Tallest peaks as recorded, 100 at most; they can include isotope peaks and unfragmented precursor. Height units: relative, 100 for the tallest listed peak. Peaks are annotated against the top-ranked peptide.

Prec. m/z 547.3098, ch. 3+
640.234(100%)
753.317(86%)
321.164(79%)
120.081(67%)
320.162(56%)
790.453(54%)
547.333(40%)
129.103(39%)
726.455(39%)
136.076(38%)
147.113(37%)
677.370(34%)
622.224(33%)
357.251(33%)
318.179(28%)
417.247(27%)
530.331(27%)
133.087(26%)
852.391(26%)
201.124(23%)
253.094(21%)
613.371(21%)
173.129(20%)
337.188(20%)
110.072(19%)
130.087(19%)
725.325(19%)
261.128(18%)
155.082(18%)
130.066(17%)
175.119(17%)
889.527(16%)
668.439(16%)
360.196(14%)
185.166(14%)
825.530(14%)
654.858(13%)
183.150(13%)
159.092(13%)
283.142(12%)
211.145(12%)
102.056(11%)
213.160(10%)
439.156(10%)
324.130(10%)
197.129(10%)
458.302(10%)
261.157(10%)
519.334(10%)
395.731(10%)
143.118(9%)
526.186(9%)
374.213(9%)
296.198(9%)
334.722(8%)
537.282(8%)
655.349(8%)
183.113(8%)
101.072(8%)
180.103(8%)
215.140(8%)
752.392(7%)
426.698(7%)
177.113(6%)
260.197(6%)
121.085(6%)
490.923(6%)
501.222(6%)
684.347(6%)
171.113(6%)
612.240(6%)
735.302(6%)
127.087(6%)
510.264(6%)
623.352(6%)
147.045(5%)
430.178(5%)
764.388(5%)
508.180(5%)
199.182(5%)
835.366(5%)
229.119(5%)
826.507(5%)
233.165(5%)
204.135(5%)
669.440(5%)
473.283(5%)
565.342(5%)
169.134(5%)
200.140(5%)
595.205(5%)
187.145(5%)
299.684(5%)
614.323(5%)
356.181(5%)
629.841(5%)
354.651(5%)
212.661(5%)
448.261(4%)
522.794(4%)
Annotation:
ion	m/z
y1	147.113
y2	260.197
y3	357.251
y4	458.302
y6	668.439
y6 2+	334.722
y8	826.507
y10 2+	522.794
b2	201.124
y1-H2O	129.103
y1-NH3	130.087
y13-H2O 2+	654.858
y13-NH3 2+	655.349
b2-H2O	183.113
b3-H2O	296.198
a2	173.129
immonium Q	101.072
y6 isotope	669.440
Top hit: ISLPGQM[Oxidation]AGTPITPLK
Chance of being right: 90%
Runners-up: none
Modifications: oxidation on M7
Molecular formula: C73H126N18O22S
Monoisotopic mass: 1638.9015 Da
Mass error: +3.7 ppm
Intensity explained: 17%
Backbone bonds with an ion: 8 of 15
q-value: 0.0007
From protein: Golgi reassembly-stacking protein 2 (GORASP2, Q9H8Y8)
Protein positions: 213-228
Measured neutral mass: 1638.908 Da
Residues whose order the peaks leave open: I1-S2, L3-Q6, M7-A8, G9-T10, P11-I12
Likely also present: DHADSNIVIM[Oxidation]LVGNK, charge 3, m/z 547.95; its peaks: b2 253.094, y2 261.157, y3 318.179, b3 324.130, y4 417.247, b4 439.156, y5 530.331, b6 640.234, y6 677.370, b7 753.317, y7 790.453, b8 852.391, y8 889.527

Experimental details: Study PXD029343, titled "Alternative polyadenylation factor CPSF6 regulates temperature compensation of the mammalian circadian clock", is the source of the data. Sample: Homo sapiens. Conditions of this sample: strain: U-2 OS; material: cells. Cleaved with trypsin. Which instrument and fragmentation? Q Exactive HF and HCD.